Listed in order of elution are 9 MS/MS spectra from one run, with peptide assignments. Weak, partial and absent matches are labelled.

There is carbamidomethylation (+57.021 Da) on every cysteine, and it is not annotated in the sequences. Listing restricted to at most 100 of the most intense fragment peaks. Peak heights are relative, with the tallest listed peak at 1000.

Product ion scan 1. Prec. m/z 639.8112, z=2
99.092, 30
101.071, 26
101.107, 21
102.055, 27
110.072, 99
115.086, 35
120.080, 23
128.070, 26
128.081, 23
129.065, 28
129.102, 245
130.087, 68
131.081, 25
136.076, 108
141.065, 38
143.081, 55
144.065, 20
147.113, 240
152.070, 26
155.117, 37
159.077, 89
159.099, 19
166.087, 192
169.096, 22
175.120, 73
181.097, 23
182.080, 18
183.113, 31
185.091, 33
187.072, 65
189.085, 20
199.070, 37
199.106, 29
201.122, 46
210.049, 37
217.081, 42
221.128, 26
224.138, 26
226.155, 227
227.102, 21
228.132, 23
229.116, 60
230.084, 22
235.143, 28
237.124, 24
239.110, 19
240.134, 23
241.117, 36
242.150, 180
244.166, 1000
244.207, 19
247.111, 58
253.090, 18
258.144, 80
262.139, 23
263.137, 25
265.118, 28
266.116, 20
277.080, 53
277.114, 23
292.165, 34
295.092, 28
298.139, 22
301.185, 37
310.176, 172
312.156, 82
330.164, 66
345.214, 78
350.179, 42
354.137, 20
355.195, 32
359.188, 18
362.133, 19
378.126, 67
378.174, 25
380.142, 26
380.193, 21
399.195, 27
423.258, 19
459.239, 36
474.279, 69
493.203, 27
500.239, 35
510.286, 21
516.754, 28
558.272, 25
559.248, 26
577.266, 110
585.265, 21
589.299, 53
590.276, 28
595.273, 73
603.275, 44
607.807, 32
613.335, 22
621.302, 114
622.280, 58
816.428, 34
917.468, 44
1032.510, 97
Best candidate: VM[Oxidation]N[Deamidated]TNIDGNRK
Estimated confidence: 0.80
Runners-up: something unlisted (prob. 0.20)
Peak labels:
147.11: y1
474.28: y4
589.30: y5
816.43: y7
917.47: y8
459.24: y8²⁺
1032.51: y9
516.75: y9²⁺
590.28: y10²⁺
247.11: b2
362.13: b3
129.10: y1-H2O
130.09: y1-NH3
558.27: y10-CH4SO²⁺
183.11: b2-CH4SO
298.14: b3-CH4SO
607.81: parent-CH4SO²⁺
101.11: imm. K

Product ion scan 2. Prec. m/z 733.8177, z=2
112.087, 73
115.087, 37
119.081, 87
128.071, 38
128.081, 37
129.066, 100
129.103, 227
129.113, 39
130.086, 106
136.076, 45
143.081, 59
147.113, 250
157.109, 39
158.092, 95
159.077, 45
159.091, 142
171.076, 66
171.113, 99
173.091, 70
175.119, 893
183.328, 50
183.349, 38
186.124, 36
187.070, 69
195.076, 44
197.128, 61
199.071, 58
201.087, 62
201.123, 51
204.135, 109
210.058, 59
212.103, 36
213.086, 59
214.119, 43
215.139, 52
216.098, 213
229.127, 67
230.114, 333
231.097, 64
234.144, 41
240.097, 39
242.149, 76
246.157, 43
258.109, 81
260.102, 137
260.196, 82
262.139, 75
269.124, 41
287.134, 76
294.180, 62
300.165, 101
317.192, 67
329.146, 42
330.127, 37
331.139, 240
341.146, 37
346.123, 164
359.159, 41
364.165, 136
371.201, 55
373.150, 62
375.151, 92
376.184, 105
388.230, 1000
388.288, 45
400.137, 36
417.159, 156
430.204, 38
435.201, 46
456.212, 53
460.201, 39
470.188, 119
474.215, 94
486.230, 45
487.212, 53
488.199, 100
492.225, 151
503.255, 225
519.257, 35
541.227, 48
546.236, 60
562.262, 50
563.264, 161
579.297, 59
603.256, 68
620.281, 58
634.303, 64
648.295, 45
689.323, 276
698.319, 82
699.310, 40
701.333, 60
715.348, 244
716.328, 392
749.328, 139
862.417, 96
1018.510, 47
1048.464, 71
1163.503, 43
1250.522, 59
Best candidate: TNSDGEIEQGACGK as its M+1 isotope
Estimated confidence: 0.99
Peak labels:
147.11: y1
204.14: y2
364.17: y3
435.20: y4
492.23: y5
620.28: y6
749.33: y7
862.42: y8
1048.46: y10
1163.50: y11
1250.52: y12
216.10: b2
129.10: y1-H2O
130.09: y1-NH3
186.12: y2-H2O
603.26: y6-NH3
199.07: b2-NH3

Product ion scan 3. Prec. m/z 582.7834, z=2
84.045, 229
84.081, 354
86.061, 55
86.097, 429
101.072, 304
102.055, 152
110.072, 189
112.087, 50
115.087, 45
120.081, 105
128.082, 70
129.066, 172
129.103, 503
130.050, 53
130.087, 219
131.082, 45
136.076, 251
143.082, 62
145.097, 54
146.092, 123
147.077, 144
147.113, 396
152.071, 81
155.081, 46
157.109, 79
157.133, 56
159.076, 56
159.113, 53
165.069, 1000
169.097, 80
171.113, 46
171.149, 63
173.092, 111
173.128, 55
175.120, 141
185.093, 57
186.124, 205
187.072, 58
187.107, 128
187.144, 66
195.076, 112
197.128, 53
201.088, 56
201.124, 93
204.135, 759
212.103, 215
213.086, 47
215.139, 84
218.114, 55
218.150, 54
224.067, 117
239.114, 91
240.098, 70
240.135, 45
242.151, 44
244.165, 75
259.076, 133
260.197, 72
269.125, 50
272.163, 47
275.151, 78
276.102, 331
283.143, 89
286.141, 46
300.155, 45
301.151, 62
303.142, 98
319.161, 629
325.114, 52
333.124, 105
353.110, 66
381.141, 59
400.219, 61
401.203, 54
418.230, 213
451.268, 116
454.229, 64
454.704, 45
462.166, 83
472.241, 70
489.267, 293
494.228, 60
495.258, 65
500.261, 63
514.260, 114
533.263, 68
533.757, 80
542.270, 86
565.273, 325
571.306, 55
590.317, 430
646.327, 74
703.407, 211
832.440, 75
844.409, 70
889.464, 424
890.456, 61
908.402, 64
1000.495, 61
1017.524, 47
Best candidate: unidentified

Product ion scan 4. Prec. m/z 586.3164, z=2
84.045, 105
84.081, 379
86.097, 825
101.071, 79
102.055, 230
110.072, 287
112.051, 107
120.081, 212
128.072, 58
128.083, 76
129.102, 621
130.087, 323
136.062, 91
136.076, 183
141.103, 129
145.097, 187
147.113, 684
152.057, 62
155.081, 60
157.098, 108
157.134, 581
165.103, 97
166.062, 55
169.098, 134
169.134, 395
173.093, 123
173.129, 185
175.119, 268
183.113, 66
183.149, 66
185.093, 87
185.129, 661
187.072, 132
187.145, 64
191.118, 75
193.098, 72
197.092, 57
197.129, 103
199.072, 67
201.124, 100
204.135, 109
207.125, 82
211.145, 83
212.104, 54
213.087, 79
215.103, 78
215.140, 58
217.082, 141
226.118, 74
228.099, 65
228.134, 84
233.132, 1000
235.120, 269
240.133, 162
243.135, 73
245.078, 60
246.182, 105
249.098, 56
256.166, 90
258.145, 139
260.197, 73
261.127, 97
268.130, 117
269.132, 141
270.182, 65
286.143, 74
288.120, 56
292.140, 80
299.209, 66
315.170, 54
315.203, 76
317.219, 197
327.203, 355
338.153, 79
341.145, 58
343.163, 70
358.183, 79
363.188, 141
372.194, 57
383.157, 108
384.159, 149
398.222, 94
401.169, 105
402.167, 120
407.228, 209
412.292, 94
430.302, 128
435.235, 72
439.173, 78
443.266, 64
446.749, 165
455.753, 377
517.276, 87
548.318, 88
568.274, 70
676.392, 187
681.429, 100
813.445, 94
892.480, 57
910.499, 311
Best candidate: M[Oxidation]LPHTVISEK as its M+1 isotope
Estimated confidence: 0.99
Peak labels:
147.11: y1
363.19: y3
676.39: y6
813.45: y7
407.23: y7²⁺
910.50: y8
455.75: y8²⁺
261.13: b2
358.18: b3
129.10: y1-H2O
130.09: y1-NH3
258.15: y2-H2O
398.22: y7-H2O²⁺
892.48: y8-H2O
446.75: y8-H2O²⁺
197.13: b2-CH4SO
233.13: a2
435.24: int. PHTV
548.32: int. PHTVI
84.05: imm. E-H2O
84.08: imm. K-NH3
86.10: imm. L/I
102.06: imm. E
110.07: imm. H

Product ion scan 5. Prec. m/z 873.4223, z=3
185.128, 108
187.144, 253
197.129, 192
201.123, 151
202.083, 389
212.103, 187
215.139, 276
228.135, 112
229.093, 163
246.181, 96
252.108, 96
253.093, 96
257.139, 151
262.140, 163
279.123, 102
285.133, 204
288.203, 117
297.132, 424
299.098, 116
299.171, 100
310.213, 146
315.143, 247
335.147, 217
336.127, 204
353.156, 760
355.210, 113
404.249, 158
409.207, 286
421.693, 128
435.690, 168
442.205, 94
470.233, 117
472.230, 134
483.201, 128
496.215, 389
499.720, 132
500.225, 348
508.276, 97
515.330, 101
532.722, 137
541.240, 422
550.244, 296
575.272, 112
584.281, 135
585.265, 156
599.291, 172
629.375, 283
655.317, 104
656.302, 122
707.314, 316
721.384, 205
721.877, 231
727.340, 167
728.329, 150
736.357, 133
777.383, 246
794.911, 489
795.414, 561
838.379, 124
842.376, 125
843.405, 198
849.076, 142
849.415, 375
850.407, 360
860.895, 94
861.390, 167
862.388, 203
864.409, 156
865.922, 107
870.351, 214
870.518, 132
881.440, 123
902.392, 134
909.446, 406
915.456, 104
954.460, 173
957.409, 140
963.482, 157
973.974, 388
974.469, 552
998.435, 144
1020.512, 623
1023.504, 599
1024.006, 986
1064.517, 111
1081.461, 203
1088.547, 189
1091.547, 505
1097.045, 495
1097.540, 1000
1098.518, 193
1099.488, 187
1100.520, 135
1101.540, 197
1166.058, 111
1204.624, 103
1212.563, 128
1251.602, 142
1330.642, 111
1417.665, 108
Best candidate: SNNSSGGALVLDNHYLINNDDGTVK as its M+1 isotope
Estimated confidence: 0.80
Runners-up: SNN[Deamidated]SSGGALVLDNHYLINNDDGTVK (prob. 0.05); something unlisted (prob. 0.15)
Peak labels, assuming the first:
246.18: y2
404.25: y4
862.39: y8
1088.55: y10
1251.60: y11
865.92: y15²⁺
915.46: y16²⁺
1064.52: y20²⁺
202.08: b2
963.48: y17-NH3²⁺
299.10: b3-NH3
1097.54: b12-H2O
1098.52: b12-NH3
1212.56: b13-NH3

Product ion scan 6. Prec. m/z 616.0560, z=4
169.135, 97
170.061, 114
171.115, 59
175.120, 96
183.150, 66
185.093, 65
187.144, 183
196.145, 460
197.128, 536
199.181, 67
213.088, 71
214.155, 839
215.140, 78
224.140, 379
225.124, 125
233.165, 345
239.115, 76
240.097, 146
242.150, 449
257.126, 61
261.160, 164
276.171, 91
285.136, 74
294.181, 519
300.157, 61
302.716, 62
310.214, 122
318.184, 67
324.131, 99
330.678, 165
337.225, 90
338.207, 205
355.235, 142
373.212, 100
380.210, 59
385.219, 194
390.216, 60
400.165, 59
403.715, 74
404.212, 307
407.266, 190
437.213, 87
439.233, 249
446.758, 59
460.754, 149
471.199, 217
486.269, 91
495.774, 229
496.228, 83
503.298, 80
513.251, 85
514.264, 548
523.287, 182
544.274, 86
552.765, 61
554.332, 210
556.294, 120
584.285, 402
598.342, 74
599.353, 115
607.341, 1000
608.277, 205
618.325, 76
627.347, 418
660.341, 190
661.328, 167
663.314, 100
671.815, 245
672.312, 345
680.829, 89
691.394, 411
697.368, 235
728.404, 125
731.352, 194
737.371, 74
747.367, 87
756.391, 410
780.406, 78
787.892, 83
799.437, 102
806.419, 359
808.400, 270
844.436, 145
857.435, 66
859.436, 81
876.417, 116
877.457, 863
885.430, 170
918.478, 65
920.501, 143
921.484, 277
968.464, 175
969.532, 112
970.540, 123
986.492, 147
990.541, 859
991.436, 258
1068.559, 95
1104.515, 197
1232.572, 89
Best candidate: RIDELEETIQQIDEEDRAEK as its M+2 isotope
Estimated confidence: 0.99
Peak labels:
503.30: y4
618.33: y5
747.37: y6
876.42: y7
991.44: y8
496.23: y8²⁺
1104.52: y9
552.77: y9²⁺
1232.57: y10
680.83: y11²⁺
737.37: y12²⁺
787.89: y13²⁺
385.22: b3
514.26: b4
627.35: b5
756.39: b6
885.43: b7
986.49: b8
486.27: y4-NH3
608.28: y10-NH3²⁺
671.82: y11-H2O²⁺
672.31: y11-NH3²⁺
968.46: b8-H2O
599.35: a5
857.44: a7

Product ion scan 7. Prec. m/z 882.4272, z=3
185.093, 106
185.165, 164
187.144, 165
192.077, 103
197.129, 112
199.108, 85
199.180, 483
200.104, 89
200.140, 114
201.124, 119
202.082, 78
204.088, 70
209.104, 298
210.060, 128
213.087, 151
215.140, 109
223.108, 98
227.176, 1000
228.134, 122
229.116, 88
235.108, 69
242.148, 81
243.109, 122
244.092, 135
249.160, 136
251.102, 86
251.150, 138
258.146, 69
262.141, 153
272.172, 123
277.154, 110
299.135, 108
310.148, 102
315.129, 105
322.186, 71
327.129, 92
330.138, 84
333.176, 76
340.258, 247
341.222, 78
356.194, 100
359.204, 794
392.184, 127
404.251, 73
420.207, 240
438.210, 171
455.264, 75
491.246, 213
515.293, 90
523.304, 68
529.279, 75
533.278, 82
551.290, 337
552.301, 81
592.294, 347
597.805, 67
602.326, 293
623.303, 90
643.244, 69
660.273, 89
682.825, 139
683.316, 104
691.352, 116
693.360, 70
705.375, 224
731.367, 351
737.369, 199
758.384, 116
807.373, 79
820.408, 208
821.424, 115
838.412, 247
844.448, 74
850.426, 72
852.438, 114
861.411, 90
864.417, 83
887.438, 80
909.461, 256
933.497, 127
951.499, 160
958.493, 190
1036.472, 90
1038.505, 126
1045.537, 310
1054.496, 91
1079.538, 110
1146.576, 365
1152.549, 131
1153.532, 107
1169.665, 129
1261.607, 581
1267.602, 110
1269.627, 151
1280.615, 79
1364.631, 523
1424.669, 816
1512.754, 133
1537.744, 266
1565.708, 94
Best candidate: AHTGAIWTIQNSPDNEGFITASADK as its M+1 isotope
Estimated confidence: 0.95
Peak labels:
262.14: y2
333.18: y3
420.21: y4
491.25: y5
592.29: y6
705.38: y7
852.44: y8
909.46: y9
1038.51: y10
1152.55: y11
1267.60: y12
1364.63: y13
682.83: y13²⁺
1565.71: y15
209.10: b2
310.15: b3
438.21: b5
551.29: b6
737.37: b7
838.41: b8
951.50: b9
1280.62: b12
533.28: b6-H2O
820.41: b8-H2O
933.50: b9-H2O
242.15: int. GAI
299.14: int. NSP
327.13: int. PDN
330.14: int. QNS
356.19: int. IQN
529.28: int. WTIQ

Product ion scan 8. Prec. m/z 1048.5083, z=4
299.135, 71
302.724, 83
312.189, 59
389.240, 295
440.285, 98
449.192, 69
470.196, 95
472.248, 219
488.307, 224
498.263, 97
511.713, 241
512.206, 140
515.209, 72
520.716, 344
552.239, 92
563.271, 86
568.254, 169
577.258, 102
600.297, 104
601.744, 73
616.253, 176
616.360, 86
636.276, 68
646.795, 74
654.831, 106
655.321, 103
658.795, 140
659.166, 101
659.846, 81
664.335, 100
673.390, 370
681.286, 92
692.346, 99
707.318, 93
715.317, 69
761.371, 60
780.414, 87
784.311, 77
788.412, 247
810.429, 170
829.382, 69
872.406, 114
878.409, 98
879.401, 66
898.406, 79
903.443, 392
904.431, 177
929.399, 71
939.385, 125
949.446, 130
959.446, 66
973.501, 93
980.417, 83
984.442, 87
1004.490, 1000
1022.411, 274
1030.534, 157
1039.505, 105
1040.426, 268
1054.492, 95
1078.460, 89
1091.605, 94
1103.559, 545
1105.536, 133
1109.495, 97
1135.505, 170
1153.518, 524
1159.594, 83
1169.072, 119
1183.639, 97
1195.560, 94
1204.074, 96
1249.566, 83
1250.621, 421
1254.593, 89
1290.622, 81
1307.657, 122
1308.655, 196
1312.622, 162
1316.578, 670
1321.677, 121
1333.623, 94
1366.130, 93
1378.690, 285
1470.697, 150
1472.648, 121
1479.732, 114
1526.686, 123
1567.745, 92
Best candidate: THPTDESGNTIYPITKPDGTPLATDSTGAFVTDDGQVIEK as its M+2 isotope
Estimated confidence: 0.99
Peak labels:
389.24: y3
488.31: y4
616.36: y5
673.39: y6
788.41: y7
903.44: y8
1004.49: y9
1103.56: y10
1250.62: y11
1321.68: y12
1378.69: y13
1479.73: y14
1169.07: y23²⁺
552.24: b5
681.29: b6
939.39: b9
470.20: b9²⁺
1040.43: b10
520.72: b10²⁺
1153.52: b11
577.26: b11²⁺
1316.58: b12
658.80: b12²⁺
707.32: b13²⁺
1526.69: b14
1204.07: b23²⁺
1254.59: b24²⁺
1022.41: b10-H2O
511.71: b10-H2O²⁺
512.21: b10-NH3²⁺
1135.51: b11-H2O
568.25: b11-H2O²⁺
1054.49: b20-H2O²⁺
1195.56: b23-NH3²⁺
440.29: int. PITK

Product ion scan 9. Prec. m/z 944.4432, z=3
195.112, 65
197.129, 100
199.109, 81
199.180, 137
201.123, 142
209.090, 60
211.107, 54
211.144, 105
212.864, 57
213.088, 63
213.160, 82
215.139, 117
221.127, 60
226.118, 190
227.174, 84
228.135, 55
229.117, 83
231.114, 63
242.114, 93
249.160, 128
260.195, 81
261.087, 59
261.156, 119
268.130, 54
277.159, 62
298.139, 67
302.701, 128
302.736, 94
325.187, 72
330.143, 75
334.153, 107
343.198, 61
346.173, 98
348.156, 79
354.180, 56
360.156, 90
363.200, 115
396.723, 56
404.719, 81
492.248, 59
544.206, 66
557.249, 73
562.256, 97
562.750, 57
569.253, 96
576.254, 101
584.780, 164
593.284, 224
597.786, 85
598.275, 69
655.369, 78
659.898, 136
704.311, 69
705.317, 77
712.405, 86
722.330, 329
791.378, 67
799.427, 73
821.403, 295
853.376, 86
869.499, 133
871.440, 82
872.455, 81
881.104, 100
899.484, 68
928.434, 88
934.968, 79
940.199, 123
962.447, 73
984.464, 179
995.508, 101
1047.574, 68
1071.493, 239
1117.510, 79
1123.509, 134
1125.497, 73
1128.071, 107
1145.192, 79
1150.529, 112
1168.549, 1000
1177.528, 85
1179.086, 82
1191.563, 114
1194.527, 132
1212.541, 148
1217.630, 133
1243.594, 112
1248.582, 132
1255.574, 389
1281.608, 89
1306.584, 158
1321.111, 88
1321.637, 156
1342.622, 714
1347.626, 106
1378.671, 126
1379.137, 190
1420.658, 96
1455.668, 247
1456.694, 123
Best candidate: GPSYSTINGYTAYISSPSYVETESTR as its M+1 isotope
Estimated confidence: 0.99
Peak labels:
363.20: y3
492.25: y4
593.28: y5
722.33: y6
821.40: y7
984.46: y8
1071.49: y9
1168.55: y10
584.78: y10²⁺
1255.57: y11
1342.62: y12
1455.67: y13
242.11: b3
1212.54: b12
346.17: y3-NH3
576.25: y5-NH3
704.31: y6-H2O
705.32: y6-NH3
1150.53: y10-H2O
1123.51: b11-H2O
1194.53: b12-H2O
197.13: int. TI-H2O
201.12: int. IS
211.11: int. VE-H2O
215.14: int. TI
228.14: int. IN
229.12: int. VE
330.14: int. PSY-H2O
348.16: int. PSY

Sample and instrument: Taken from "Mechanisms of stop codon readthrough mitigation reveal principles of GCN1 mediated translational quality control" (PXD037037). Species listed for the study: Caenorhabditis elegans and Homo sapiens. Digestion was done with trypsin. Spectra from Q Exactive HF, fragmentation method HCD.